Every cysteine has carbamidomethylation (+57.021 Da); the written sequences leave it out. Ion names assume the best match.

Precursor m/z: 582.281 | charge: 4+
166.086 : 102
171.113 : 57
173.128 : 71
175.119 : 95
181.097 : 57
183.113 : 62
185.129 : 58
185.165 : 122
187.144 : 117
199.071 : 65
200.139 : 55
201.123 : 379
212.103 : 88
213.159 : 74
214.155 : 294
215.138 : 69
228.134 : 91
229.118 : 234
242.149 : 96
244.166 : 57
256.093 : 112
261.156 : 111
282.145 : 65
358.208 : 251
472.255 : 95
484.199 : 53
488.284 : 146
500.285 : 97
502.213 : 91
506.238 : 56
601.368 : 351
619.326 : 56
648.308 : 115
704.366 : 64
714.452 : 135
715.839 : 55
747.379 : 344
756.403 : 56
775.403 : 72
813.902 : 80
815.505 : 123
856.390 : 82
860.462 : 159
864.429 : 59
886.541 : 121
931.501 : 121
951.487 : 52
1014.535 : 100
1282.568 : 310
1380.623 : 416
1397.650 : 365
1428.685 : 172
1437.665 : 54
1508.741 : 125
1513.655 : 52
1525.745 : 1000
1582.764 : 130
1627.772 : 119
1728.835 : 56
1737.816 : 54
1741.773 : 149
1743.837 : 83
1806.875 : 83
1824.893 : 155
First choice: unidentified
Precursor neutral mass: 2325.095 Da

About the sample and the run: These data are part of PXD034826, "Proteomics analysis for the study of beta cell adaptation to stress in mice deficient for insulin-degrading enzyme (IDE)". The sample is from Mus musculus. Recorded for this sample: strain: NOD; material: pancreatic islets. Digest: trypsin. The data come from timsTOF. The software merged each recognised isotope cluster into one peak at charge 1.